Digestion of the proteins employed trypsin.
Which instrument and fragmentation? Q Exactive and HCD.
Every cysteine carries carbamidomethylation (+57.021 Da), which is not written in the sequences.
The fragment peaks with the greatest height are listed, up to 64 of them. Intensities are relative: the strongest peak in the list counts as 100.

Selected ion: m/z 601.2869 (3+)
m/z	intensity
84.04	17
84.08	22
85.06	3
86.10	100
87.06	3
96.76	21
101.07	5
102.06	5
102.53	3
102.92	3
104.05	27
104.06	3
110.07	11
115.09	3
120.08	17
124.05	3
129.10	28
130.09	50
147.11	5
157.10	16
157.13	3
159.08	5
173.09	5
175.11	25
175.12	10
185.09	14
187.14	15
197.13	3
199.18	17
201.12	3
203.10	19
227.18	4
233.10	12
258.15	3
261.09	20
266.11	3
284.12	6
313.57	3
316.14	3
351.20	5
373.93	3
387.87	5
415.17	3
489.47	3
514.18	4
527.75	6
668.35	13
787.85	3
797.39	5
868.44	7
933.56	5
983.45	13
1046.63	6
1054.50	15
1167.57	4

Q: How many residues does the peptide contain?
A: 16 residues in total.

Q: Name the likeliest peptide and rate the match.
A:
  TTMEATIADAESFMKR, near certain, 99%

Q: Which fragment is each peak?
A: 84.04 imm(E-H2O); 84.08 imm(K-NH3); 86.10 imm(L/I); 102.06 imm(E); 104.05 imm(M); 120.08 imm(F); 173.09 internal AT; 175.11 a2; 175.12 y1; 185.09 b2-H2O; 203.10 b2; 233.10 internal TM; 261.09 internal ME; 316.14 b3-H2O; 527.75 y9 2+; 668.35 y5; 797.39 y6; 868.44 y7; 983.45 y8; 1054.50 y9; 1167.57 y10

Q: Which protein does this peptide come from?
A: Uncharacterized protein (TRIADDRAFT_64030, B3S004, Trichoplax adhaerens), residues 150 to 165; it is shared, with other genes numbering 1.

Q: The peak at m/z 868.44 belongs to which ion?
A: That's y7 at m/z 868.44, in other words the last 7 residues (AESFMKR), charge 1+.